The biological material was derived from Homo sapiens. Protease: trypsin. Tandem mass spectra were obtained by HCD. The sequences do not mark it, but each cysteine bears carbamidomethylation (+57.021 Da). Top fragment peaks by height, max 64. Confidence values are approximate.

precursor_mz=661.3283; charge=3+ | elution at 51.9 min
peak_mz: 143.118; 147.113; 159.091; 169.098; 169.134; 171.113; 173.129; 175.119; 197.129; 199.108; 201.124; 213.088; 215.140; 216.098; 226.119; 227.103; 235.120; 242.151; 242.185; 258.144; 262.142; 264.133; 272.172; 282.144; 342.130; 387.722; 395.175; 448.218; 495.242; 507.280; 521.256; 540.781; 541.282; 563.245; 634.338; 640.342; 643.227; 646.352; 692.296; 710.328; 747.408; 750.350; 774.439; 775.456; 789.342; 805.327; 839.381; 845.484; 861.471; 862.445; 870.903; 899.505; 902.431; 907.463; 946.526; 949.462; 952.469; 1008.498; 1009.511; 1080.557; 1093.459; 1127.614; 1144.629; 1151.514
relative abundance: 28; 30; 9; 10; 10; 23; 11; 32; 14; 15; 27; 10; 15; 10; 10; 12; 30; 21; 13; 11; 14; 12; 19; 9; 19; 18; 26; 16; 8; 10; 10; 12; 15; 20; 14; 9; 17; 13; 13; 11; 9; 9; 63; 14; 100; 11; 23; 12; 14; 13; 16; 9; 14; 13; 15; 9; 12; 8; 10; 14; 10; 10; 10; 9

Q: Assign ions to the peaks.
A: y1 +K 147.113; y2 +D 262.142; y3 +W 448.218; y4 +D 563.245; y5 +E 692.296; y6 +P 789.342; y6++ 395.175; y7 +L 902.431; y14++ 870.903; b2 +IK 242.185; b9 1080.557; b9++ 540.781; y3-NH3++ 216.098; internal-PED 342.130; internal-PHLM[Oxidation] 495.242; internal-PHLM[Oxidation]SQ 710.328; W immonium 159.091; b9++ 13C 541.282

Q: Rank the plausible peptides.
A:
* IKPHLM[Oxidation]SQELPEDWDK - very strong
Likely interfering peptide: LQQQAALSPTTAPAVSSVSK/3 at m/z 662.03, with b2 242.151; y5 507.280; b6 640.342; y8 774.439; y10 946.526; y12 1144.629